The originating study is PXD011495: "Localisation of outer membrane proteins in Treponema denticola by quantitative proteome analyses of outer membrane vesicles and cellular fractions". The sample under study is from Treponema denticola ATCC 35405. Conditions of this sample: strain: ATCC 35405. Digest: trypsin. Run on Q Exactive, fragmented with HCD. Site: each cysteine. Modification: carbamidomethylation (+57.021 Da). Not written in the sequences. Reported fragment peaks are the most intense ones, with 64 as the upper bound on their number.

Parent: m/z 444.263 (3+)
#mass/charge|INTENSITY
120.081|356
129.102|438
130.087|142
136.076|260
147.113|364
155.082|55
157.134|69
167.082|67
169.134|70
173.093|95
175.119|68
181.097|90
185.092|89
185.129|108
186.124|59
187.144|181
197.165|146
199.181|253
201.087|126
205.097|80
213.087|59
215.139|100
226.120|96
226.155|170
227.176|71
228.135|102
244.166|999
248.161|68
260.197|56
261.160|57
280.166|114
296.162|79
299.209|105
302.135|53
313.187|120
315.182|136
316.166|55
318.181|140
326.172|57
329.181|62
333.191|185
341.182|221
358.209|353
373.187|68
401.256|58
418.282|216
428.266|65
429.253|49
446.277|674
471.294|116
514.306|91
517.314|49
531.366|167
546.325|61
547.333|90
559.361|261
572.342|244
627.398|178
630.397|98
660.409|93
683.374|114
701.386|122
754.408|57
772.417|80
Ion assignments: 147.113 (y(1)), 244.166 (y(2)), 358.209 (y(3)), 471.294 (y(4)), 572.342 (y(5)), 701.386 (y(6)), 772.417 (y(7)), 186.124 (b(2)), 333.191 (b(3)), 446.277 (b(4)), 559.361 (b(5)), 630.397 (b(6)), 129.102 (y(1)-H2O), 130.087 (y(1)-NH3), 226.155 (y(2)-H2O), 341.182 (y(3)-NH3), 683.374 (y(6)-H2O), 754.408 (y(7)-H2O), 315.182 (b(3)-H2O), 316.166 (b(3)-NH3), 428.266 (b(4)-H2O), 429.253 (b(4)-NH3), 418.282 (a(4)), 531.366 (a(5)), 157.134 (internal LA-CO), 173.093 (internal AE-CO), 185.129 (internal LA), 187.144 (internal TI-CO), 199.181 (internal LL-CO), 201.087 (internal AE), 205.097 (internal GF), 215.139 (internal TI), 227.176 (internal LL), 228.135 (internal IN), 261.160 (internal FL), 302.135 (internal AET), 318.181 (internal GFL), 329.181 (internal TIN), 120.081 (imm. F)
Top hit: KGFLLAETINPK, probability 0.99
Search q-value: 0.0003
From protein: TPR domain protein (TDE_2672, Q73JA3)
Residues: 118-129
Protein's organism: Treponema denticola
Residues the ladder does not order: K1-G2